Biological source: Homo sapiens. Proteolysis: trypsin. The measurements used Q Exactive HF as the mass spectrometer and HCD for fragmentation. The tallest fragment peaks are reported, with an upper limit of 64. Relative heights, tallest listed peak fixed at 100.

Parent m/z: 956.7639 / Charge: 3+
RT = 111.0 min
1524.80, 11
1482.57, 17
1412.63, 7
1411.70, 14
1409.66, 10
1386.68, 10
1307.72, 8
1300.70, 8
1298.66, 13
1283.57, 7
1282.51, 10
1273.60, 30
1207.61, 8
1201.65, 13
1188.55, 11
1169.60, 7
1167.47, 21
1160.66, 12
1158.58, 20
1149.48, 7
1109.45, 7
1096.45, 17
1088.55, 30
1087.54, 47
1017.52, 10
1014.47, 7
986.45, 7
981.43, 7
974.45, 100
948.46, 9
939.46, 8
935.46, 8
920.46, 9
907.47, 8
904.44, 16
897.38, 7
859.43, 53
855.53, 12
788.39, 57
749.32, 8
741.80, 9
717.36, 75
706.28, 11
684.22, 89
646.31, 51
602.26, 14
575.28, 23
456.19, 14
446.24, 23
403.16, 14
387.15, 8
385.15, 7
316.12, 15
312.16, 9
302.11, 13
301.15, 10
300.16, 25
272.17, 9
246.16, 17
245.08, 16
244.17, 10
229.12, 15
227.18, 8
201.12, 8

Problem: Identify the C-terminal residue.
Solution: Arginine, written R.

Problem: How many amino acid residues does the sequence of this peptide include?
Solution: It has 27 residues.

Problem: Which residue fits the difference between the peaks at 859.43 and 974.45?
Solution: The gap amounts to 115.02; the matching residue is aspartate (D) at residue mass 115.03.

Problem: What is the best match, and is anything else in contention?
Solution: DWTAQFM(ox)EAADEALDALDAAAAEAEAR
Certainty: 99%

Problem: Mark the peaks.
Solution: 201.12 [internal LD-CO], 229.12 [internal LD], 245.08 [internal DE], 246.16 [y2], 300.16 [internal ALD], 301.15 [internal TAQ], 302.11 [b2], 316.12 [internal ADE], 385.15 [b3-H2O], 387.15 [internal EAAD], 403.16 [b3], 446.24 [y4], 456.19 [b4-H2O], 575.28 [y5], 602.26 [b5], 646.31 [y6], 717.36 [y7], 749.32 [b6], 788.39 [y8], 859.43 [y9], 974.45 [y10], 1087.54 [y11], 1096.45 [b9], 1149.48 [b10-H2O], 1158.58 [y12], 1167.47 [b10], 1273.60 [y13], 1282.51 [b11], 1386.68 [y14], 1482.57 [b13]

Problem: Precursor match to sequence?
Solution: The m/z calculates to 956.7591, so the error is +5.0 ppm.

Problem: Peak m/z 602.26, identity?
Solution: m/z 602.26 is identified as b5, representing the first 5 residues (DWTAQ), charge 1+.